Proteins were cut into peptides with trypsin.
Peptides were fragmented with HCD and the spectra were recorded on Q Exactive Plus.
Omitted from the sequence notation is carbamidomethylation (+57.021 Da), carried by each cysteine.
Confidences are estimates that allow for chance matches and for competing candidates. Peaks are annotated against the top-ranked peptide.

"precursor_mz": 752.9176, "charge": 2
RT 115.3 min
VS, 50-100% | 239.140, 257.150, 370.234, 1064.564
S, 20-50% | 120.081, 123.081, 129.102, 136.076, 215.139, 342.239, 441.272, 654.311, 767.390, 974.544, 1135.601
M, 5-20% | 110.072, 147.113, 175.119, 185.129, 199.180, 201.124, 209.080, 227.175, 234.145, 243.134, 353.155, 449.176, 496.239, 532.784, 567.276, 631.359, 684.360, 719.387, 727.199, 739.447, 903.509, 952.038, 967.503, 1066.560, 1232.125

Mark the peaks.
m/z 120.081: imm(F)
m/z 129.102: y1-H2O
m/z 147.113: y1
m/z 185.129: int(IA)
m/z 199.180: int(LI-CO)
m/z 201.124: int(SI)
m/z 227.175: int(LI)
m/z 234.145: y2
m/z 239.140: b2-H2O
m/z 257.150: b2
m/z 342.239: a3
m/z 370.234: b3
m/z 441.272: b4
m/z 496.239: y4
m/z 532.784: y10²⁺
m/z 567.276: y5
m/z 654.311: y6
m/z 767.390: y7
m/z 967.503: y9
m/z 1064.564: y10
m/z 1135.601: y11

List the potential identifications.
(ac)-TLIAPSILSADFSK
Confidence: 99%
Next best: none found

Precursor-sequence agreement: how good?
The theoretical m/z is 752.9165, which gives an error of +1.5 ppm.

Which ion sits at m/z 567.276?
m/z 567.276 is assigned as y5, that is, the last 5 residues (ADFSK), charge 1+.

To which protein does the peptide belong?
Ribulose-phosphate 3-epimerase (GL50803_0010324, A8B2G9, Giardia intestinalis), residues 2 to 15.

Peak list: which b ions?
b2, b3 and b4.